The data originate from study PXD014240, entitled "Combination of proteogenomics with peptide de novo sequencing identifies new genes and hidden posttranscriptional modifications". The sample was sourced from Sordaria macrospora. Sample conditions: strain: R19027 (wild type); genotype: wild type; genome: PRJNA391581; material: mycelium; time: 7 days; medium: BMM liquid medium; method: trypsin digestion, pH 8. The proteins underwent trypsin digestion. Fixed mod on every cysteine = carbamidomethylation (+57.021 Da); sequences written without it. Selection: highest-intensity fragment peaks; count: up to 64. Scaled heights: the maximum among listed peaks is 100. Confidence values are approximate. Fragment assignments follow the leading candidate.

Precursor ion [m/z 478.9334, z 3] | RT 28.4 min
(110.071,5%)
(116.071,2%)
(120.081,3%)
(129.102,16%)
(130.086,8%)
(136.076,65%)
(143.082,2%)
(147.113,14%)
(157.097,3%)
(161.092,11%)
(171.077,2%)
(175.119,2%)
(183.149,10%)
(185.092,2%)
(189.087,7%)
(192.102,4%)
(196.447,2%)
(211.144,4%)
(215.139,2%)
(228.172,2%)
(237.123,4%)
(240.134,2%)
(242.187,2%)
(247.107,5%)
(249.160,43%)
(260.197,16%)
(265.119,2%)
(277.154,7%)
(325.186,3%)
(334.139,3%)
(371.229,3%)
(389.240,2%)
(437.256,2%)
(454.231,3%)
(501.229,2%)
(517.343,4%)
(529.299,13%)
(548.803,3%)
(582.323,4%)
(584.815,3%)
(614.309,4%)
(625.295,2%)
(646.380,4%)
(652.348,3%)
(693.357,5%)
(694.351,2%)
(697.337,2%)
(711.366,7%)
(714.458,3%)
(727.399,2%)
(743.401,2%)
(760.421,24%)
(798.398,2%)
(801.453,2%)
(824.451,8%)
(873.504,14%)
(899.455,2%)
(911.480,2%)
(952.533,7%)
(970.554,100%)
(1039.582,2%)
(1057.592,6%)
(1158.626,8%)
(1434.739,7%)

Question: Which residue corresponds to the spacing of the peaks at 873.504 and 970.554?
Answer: Difference 97.050, in line with proline (P) (residue mass 97.053).

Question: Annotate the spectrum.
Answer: y8 (970.554); imm Y (136.076); a2 (249.160); y6 (760.421); y1-18 (129.102); y2 (260.197); y1 (147.113); y7 (873.504); y9^2 (529.299); internal TS-28 (161.092); internal PL-28 (183.149); y1-17 (130.086); internal TS (189.087); b2 (277.154); internal PLNEKE (711.366); y9 (1057.592); internal YT-18 (247.107); internal PL (211.144); internal YT-28 (237.123); internal PLNEK (582.323); y5 (646.380); y11-18^2 (652.348); y3-18 (371.229); internal PLN (325.186); internal SP-28 (157.097); internal PLNE (454.231); internal YT (265.119); internal NEKE (501.229); y6-17 (743.401); internal SP (185.092); y9-18 (1039.582); y3 (389.240); internal TS-18 (171.077); y7^2 (437.256); y2-18 (242.187)

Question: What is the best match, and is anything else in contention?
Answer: LYTSPLNEKEIK
Confidence in the match: 0.99

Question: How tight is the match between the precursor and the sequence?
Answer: Error +1.2 ppm vs. calculated m/z 478.9328.

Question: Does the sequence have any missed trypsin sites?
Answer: 1 skipped, after K9.

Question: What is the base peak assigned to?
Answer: The signal at m/z 970.554 is annotated y8: the last 8 residues (PLNEKEIK), charge 1+.

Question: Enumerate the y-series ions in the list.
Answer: y1, y2, y3, y5, y6, y7, y8 and y9.